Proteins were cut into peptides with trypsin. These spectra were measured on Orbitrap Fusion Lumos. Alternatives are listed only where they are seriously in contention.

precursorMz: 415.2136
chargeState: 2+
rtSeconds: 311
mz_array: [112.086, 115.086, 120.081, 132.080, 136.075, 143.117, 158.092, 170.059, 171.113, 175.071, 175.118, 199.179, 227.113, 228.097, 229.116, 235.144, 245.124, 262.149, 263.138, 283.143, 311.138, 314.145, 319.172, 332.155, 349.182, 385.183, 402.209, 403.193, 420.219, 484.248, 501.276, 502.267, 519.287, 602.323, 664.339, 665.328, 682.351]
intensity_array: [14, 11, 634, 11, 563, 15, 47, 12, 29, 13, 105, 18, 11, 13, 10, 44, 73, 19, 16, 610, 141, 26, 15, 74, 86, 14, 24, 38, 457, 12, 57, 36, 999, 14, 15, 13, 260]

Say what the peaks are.
175.118 -> y1 +R, 262.149 -> y2 +S, 349.182 -> y3 +S, 420.219 -> y4 +A, 519.287 -> y5 +V, 682.351 -> y6 +Y, 311.138 -> b2 +FY, 158.092 -> y1-17, 245.124 -> y2-17, 332.155 -> y3-17, 402.209 -> y4-18, 403.193 -> y4-17, 501.276 -> y5-18, 664.339 -> y6-18, 665.328 -> y6-17, 283.143 -> a2, 143.117 -> int VA-28, 171.113 -> int VA, 175.071 -> int SS, 235.144 -> int YV-28, 263.138 -> int YV, 112.086 -> immonium R-17, 120.081 -> immonium F, 136.075 -> immonium Y

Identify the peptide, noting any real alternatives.
FYVASSR (prob. 99%)

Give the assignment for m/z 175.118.
It is y1 at m/z 175.118: the last residue (R), charge 1+.

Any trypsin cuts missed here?
No site was missed.

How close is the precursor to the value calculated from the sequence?
theoretical_mz=415.2138; error=-0.4 ppm.

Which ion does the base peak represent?
The peak at m/z 519.287 is the ion y5, which here means the last 5 residues (VASSR), charge 1+.